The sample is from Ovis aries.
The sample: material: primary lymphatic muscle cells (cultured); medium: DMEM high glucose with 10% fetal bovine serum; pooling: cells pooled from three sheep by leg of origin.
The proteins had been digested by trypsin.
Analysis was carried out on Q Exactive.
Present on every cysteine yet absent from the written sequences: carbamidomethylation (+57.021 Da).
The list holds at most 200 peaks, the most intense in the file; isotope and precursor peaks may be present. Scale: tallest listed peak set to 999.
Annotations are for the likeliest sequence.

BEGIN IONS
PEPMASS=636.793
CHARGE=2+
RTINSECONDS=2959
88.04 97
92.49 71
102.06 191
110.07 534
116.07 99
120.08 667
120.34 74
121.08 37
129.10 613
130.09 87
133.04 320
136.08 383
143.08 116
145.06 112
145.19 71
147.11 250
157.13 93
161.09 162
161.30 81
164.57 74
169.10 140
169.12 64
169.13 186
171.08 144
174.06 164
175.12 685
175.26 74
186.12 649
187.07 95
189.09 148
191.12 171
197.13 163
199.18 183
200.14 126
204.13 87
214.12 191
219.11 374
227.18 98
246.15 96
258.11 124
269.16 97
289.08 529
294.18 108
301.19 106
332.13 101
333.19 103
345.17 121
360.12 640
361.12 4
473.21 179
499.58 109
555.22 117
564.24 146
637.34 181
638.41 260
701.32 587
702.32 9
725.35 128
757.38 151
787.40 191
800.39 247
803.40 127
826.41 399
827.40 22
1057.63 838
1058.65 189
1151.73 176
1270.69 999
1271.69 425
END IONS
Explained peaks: 175.12 (y(1)) | 360.12 (b(3)) | 701.32 (y(6)) | 110.07 (imm(H)) | 289.08 (b(2)) | 133.04 (imm(C(cam))) | 800.39 (y(7)) | 473.21 (b(4)) | 174.06 (b(1)) | 333.19 (y(3)) | 332.13 (a(3)) | 88.04 (imm(D)) | 246.15 (y(2)) | 702.32 (y(6) isotope)
Possible peptides:
1. [+42.0106]-MDALVAHCSAR [99%]
Modifications: acetylation on the N-terminus | Theoretical neutral mass: 1271.5751 Da | Share of listed intensity explained: 28% | Bond coverage: 8 of 10 | Source protein: Arginyl-tRNA synthetase 1 (RARS1, A0AC11BUE9) | Observed mass: 1271.571 Da | Order taken from the database: A6-C8